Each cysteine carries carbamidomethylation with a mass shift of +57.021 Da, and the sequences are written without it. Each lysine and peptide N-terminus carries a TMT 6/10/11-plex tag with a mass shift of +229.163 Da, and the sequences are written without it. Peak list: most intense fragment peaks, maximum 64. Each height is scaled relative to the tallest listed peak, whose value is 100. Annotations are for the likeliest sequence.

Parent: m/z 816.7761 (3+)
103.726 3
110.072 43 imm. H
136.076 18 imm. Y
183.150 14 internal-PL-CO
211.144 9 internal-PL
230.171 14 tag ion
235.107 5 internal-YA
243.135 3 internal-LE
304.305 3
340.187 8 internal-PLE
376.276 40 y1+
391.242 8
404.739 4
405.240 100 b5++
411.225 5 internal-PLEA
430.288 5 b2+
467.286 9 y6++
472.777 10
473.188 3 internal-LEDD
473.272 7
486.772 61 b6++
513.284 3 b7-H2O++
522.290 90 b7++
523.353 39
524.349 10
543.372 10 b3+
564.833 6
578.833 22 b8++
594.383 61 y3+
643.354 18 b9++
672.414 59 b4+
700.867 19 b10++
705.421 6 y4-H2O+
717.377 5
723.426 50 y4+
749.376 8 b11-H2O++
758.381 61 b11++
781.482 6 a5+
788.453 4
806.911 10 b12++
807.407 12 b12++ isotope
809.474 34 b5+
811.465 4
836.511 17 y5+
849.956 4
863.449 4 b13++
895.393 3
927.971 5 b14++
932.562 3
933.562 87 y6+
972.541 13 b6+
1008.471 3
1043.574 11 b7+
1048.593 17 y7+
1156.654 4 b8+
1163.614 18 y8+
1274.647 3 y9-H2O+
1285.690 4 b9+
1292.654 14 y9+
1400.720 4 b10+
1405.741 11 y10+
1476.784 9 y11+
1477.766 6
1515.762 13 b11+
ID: TVLEHYALEDDPLEAFK, 0.99
Formula: C107[13C]8H176N22[15N]2O34
Explained intensity: 89%
Bonds covered: 14 of 16
Precursor neutral mass: 2447.306 Da
Residues the ladder does not order: T1-V2, A15-F16

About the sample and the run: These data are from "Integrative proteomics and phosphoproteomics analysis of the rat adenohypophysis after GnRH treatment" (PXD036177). The biological source of the sample is Rattus norvegicus. Conditions of this sample: material: adenohypophysis; multiplexed conditions: negative control and GnRH (gonadorelin) treated. The proteins had been digested by trypsin. Instrument and fragmentation method: Q Exactive HF, HCD.